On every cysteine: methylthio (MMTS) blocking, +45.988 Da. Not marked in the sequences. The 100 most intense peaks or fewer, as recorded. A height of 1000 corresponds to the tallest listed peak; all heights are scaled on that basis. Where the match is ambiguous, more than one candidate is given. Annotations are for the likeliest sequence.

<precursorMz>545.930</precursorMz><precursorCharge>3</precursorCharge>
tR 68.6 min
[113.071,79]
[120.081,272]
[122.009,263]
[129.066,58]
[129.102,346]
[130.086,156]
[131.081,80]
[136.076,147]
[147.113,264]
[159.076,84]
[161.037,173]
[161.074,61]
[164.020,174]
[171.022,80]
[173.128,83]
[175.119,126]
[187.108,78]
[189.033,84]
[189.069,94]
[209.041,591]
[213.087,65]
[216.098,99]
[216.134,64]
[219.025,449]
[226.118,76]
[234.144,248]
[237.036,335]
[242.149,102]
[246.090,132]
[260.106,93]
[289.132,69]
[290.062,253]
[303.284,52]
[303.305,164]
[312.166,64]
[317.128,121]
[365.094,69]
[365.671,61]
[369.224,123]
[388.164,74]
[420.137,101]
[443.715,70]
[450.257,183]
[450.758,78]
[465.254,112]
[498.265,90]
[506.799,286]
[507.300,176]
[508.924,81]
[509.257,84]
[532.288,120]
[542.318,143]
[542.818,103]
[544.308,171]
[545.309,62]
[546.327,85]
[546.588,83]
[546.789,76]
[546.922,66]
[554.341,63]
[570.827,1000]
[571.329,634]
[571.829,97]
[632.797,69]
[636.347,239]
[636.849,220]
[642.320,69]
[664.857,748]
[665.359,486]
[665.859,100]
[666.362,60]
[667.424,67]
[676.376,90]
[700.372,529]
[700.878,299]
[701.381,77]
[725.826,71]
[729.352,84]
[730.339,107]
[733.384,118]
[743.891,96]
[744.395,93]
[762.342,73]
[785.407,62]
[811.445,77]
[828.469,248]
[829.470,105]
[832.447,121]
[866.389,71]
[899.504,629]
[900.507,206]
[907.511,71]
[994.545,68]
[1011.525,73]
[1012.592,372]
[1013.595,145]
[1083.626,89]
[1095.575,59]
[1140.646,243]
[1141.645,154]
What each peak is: a1+ = 122.01, internal-AG = 129.07, y1-H2O+ = 129.10, y1-NH3+ = 130.09, internal-SA-CO = 131.08, y1+ = 147.11, internal-SA = 159.08, internal-GM-CO = 161.07, y4-NH3++ = 187.11, internal-GM = 189.07, a2+ = 209.04, internal-SAG = 216.10, y2-H2O+ = 216.13, b2-H2O+ = 219.03, y2+ = 234.14, b2+ = 237.04, internal-GAL = 242.15, internal-GMG = 246.09, internal-AGM = 260.11, b3-H2O+ = 290.06, internal-AGMG = 317.13, b4+ = 365.09, y9++ = 450.26, y9++ iso1 = 450.76, y10++ = 506.80, y10++ iso1 = 507.30, y11++ = 542.32, y11++ iso1 = 542.82, y6+ = 544.31, y6+ iso1 = 545.31, y12++ = 570.83, y12++ iso1 = 571.33, y12++ iso2 = 571.83, y13++ = 636.35, y13++ iso1 = 636.85, y14++ = 664.86, y14++ iso1 = 665.36, y14++ iso2 = 665.86, y14++ iso3 = 666.36, y15++ = 700.37, y15++ iso1 = 700.88, y15++ iso2 = 701.38, y16++ = 743.89, y16++ iso1 = 744.40, y8-NH3+ = 811.45, y8+ = 828.47, y8+ iso1 = 829.47, y9+ = 899.50, y9+ iso1 = 900.51, y10+ = 1012.59, y10+ iso1 = 1013.60, y11+ = 1083.63, y12+ = 1140.65, y12+ iso1 = 1141.65
First choice: CSAGMGALAQRPGGVSK
ID confidence: 99%
PTMs: only the fixed ones; Elemental formula: C65H114N22O21S3; Calculated mass: 1634.7691 Da; Intensity explained: 74%; Bond coverage: 12 of 16; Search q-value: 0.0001; Protein: BTB/POZ domain-containing protein KCTD5 (Kctd5, Q8VC57); Position in protein: 28-44; Protein's organism: Mus musculus

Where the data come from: Source species: Mus musculus. Sample conditions: strain: TSGFP trophoblast stem cell line; material: trophoblast stem cells; genotype: Tbl1x-3xFlag overexpression; treatment: PD0325901; dose: 3 µM; extract: anti-FLAG co-immunoprecipitation of nuclear extract, on-bead digest; method: Q Exactive HF. The protein sample was treated with trypsin for digestion. Fragment ions were generated by HCD.